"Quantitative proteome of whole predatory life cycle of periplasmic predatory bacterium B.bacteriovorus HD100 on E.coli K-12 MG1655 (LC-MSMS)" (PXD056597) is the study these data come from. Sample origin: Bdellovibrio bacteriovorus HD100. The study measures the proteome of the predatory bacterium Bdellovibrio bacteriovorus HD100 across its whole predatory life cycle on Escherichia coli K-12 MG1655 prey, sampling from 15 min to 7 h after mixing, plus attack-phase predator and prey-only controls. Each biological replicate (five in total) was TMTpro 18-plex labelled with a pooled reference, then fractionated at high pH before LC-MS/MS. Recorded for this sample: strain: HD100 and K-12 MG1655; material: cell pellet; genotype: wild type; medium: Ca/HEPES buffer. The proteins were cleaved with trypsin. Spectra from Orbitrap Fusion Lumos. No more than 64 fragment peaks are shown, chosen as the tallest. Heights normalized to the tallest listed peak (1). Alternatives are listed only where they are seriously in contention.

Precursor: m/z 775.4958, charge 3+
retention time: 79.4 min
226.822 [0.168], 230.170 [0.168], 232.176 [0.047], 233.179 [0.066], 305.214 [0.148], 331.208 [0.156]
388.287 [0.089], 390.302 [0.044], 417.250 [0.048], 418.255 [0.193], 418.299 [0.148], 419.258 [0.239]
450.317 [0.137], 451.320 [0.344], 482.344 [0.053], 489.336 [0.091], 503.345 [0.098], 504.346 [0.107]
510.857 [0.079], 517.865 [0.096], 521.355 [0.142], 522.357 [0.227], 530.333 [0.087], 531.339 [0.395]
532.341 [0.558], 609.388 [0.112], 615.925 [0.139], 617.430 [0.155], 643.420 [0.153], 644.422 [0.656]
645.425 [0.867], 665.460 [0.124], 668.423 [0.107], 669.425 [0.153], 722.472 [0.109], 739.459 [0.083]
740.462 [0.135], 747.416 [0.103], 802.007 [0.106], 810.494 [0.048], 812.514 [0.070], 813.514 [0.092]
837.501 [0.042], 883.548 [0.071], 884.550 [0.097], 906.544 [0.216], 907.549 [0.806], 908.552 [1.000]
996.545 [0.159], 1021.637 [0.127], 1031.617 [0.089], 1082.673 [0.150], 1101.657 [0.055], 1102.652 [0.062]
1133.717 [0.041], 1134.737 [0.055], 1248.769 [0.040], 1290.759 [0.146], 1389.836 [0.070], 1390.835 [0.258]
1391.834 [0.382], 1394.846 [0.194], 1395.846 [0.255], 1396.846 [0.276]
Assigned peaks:
451.32: y1
419.26: y5^2
522.36: y2
418.30: b1
305.21: cleaved tag
1290.76: y10
609.39: y3
722.47: y4
504.35: y2-18
802.01: b10^2
517.87: b4^2
489.34: b2
390.30: a1
837.50: y5
Sequence: (+304.21)-IAIK(+304.21)PSGVLDLSAK(+304.21) 90%
Modifications: a TMTpro tag on the N-terminus, a TMTpro tag on K4 and a TMTpro tag on K14
Chemical formula: C88[13C]21H189N19[15N]6O28
Share of listed intensity explained: 17%
Cleavages seen: 8 of 13
Protein match: Translocation and assembly module TamB C-terminal domain-containing protein (Bd2494, Q6MKB2)
Location: 243-256
Neutral mass: 2323.466 Da
Stretches of unproven order: I3-K4, P5-L9